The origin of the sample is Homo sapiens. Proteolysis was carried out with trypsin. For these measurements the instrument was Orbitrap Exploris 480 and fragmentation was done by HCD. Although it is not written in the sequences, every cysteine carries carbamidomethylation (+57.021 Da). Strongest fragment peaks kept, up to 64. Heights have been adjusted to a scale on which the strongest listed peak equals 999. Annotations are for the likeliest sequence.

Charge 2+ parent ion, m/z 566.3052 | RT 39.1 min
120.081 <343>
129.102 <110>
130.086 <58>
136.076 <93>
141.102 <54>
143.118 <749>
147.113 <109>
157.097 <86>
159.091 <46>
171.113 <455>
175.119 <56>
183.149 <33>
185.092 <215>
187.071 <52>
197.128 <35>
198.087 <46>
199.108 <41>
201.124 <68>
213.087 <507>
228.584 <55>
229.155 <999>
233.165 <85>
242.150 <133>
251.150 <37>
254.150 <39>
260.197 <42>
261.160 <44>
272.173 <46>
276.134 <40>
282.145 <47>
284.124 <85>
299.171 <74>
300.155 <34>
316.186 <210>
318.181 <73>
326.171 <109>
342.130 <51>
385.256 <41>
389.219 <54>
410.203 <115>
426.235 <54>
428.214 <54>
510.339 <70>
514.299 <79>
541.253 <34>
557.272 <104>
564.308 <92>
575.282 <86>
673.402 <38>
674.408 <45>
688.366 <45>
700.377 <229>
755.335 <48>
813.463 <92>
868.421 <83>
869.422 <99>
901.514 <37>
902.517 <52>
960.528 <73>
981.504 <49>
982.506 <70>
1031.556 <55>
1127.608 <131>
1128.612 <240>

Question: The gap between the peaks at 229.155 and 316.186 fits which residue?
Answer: gap=87.031; residue=serine (S); residue mass=87.032

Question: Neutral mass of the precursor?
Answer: 1130.596 Da; that is (m/z − 1.00728) times 2.

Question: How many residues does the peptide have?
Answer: 10 amino acid residues.

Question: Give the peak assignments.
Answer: 229.155 (y2); 316.186 (y3); 187.071 (b2); 300.155 (b3); 428.214 (b4); 575.282 (b5); 688.366 (b6); 426.235 (y4-H2O); 282.145 (b3-H2O); 410.203 (b4-H2O); 557.272 (b5-H2O); 982.506 (b9-H2O); 299.171 (int(GLQ)); 389.219 (int(LQF)); 120.081 (F immonium)

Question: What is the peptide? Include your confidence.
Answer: EGLQFIQSPL [high]

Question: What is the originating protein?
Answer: Zinc finger CCCH domain-containing protein 7A (ZC3H7A, Q8IWR0), residues 17 to 26.

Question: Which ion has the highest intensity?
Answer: The signal at m/z 229.155 is annotated y2: the last 2 residues (PL), charge 1+.

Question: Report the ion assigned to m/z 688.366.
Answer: You are looking at b6 at m/z 688.366, which corresponds to the first 6 residues (EGLQFI), charge 1+.

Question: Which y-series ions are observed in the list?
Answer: y2 and y3.